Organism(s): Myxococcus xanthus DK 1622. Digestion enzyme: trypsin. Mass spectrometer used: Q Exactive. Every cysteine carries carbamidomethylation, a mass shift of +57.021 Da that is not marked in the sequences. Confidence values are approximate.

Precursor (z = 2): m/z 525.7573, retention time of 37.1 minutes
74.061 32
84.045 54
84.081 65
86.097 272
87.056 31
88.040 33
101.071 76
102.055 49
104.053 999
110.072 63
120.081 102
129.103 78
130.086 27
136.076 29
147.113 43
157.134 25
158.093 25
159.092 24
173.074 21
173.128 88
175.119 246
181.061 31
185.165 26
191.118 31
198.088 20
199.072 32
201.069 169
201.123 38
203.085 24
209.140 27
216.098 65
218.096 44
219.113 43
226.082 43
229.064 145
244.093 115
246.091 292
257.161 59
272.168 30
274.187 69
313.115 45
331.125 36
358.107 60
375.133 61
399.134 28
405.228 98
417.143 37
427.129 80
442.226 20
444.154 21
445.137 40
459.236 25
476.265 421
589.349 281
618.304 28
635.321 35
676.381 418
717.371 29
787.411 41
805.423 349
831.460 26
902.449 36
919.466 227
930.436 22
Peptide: MNESIAMVR
Assignment confidence: 0.99
PTMs: none | Elemental formula: C42H75N13O14S2 | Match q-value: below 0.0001 | From protein: PspA/IM30 family protein (MXAN_5703, Q1D0I2) | Residues: 41-49 | Taxon: Myxococcus xanthus | Residues the ladder does not order: none
Interpreted peaks:
- y1+, 175.119
- y2+, 274.187
- y3+, 405.228
- y4+, 476.265
- y5+, 589.349
- y6+, 676.381
- y7+, 805.423
- y8+, 919.466
- b2+, 246.091
- b3+, 375.133
- y1-NH3+, 158.093
- y2-NH3+, 257.161
- y4-NH3+, 459.236
- y7-H2O+, 787.411
- b2-NH3+, 229.064
- b3-NH3+, 358.107
- b4-H2O+, 444.154
- b4-NH3+, 445.137
- a2+, 218.096
- SI-CO internal, 173.128
- SI internal, 201.123
- AM internal, 203.085
- NE-CO internal, 216.098
- NE-H2O internal, 226.082
- NE internal, 244.093
- NES-H2O internal, 313.115
- NES internal, 331.125
- Imm-E-H2O, 84.045
- Imm-L/I, 86.097
- Imm-N, 87.056
- Imm-E, 102.055
- Imm-M, 104.053